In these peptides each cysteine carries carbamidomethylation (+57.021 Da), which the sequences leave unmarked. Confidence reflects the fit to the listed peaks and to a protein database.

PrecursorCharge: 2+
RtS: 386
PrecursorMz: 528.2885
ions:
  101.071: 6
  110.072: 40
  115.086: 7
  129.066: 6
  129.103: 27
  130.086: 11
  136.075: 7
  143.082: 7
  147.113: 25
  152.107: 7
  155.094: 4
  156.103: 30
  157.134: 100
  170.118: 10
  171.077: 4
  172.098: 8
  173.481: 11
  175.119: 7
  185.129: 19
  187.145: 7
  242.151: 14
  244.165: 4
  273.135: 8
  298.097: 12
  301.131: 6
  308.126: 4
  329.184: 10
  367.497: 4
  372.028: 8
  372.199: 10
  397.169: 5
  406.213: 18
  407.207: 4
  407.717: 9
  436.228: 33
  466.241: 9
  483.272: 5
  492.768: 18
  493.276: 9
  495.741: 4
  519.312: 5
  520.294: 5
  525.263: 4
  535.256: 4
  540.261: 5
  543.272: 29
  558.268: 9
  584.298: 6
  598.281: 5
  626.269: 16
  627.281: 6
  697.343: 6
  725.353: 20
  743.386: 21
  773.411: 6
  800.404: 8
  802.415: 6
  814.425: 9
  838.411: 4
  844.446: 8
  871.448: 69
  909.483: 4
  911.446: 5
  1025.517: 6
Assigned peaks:
147.113: y1
406.213: y3
543.272: y4
743.386: y5
372.199: y5++
814.425: y6
407.717: y6++
871.448: y7
436.228: y7++
492.768: y8++
185.129: b2
242.151: b3
129.103: y1-H2O
130.086: y1-NH3
525.263: y4-H2O
157.134: a2
101.071: int(GA-CO)
129.066: int(GA)
298.097: int(HC)
329.184: int(GAK[+72.0211])
397.169: int(HCV)
466.241: int(GAK[+72.0211]H)
110.072: immonium H
Best match: ALGAK[+72.0211]HCVK (prob. 0.90)
PTMs: lactylation on K5 | Chemical formula: C45H78N14O13S | Theoretical neutral mass: 1054.5593 Da | Explained intensity: 63% | Measured neutral mass: 1054.562 Da

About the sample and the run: Species of origin: Mus musculus. Digestion enzyme: trypsin. Setup: Q Exactive Plus, HCD.